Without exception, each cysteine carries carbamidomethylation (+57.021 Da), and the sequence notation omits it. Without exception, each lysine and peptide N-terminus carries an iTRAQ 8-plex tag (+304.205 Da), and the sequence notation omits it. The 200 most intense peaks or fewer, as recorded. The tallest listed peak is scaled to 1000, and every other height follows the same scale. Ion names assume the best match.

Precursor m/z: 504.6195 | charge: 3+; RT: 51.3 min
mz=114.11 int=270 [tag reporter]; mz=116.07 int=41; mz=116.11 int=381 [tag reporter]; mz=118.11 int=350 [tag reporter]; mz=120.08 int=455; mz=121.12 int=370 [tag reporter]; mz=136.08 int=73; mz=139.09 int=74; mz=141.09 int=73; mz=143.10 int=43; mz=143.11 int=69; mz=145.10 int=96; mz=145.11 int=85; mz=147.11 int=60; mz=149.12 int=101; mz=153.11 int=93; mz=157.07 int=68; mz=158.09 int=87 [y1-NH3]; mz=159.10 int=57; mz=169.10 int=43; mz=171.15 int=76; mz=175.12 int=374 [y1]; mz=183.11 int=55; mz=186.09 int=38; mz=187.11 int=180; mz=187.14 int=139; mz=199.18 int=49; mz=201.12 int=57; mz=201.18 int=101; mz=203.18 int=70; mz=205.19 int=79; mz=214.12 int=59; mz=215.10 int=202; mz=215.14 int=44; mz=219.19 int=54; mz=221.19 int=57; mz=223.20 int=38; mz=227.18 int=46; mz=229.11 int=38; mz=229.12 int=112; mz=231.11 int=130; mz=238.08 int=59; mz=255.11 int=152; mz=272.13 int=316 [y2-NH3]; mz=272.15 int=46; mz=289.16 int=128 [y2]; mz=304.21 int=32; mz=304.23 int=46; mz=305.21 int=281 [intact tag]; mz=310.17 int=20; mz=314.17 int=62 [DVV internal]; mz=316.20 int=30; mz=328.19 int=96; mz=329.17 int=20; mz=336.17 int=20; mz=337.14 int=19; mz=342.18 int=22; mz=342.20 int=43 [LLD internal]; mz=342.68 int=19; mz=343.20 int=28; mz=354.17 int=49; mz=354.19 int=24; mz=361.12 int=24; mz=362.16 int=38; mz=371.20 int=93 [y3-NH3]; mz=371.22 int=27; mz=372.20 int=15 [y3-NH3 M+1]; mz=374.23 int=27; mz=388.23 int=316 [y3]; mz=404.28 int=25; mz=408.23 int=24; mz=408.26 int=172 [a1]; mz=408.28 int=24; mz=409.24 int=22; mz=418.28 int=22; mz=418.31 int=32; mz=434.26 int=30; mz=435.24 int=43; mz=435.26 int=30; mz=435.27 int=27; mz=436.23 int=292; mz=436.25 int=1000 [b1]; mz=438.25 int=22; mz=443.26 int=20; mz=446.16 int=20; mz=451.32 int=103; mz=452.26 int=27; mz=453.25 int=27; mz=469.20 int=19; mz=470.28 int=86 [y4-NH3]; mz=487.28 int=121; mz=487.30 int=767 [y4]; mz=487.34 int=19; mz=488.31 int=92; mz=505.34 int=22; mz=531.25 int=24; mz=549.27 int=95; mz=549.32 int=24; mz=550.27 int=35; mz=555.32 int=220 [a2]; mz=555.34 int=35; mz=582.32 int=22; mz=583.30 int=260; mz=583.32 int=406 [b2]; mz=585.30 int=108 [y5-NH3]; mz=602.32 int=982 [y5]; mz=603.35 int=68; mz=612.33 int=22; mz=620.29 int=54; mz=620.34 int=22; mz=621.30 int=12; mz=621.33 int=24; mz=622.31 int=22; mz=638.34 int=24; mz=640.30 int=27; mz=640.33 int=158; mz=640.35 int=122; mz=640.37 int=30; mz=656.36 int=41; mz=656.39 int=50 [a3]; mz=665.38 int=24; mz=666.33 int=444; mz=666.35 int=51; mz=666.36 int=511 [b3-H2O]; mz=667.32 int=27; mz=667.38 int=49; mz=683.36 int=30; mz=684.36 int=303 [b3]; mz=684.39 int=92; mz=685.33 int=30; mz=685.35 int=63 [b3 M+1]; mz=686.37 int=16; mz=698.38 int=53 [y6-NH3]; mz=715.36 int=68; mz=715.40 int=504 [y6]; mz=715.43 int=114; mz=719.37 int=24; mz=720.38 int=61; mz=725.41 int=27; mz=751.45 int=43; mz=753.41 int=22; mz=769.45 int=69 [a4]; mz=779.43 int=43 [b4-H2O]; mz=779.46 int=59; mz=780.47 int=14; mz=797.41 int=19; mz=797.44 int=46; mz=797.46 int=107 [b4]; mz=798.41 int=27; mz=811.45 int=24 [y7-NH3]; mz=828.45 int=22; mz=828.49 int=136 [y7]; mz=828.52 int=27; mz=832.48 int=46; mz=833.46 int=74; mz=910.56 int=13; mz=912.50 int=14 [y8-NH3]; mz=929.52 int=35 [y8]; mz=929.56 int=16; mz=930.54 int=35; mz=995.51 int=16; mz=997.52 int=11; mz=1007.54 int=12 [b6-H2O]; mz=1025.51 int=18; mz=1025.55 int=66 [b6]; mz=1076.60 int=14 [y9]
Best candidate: MFTLLDVVNR [99%]
Precursor error: -7.8 ppm
Intensity explained: 54%
Bonds covered: 9 of 9
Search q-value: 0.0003
Source protein: Laminin G domain-containing protein (CSPG4, A0ABI7YH04)
Taxon: Felis catus

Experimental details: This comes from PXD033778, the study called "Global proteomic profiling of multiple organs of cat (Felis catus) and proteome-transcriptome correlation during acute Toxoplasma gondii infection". The analysed material came from Felis catus. The sample: time: 7 days post-infection. Digestion enzyme: trypsin. Which instrument? TripleTOF 5600.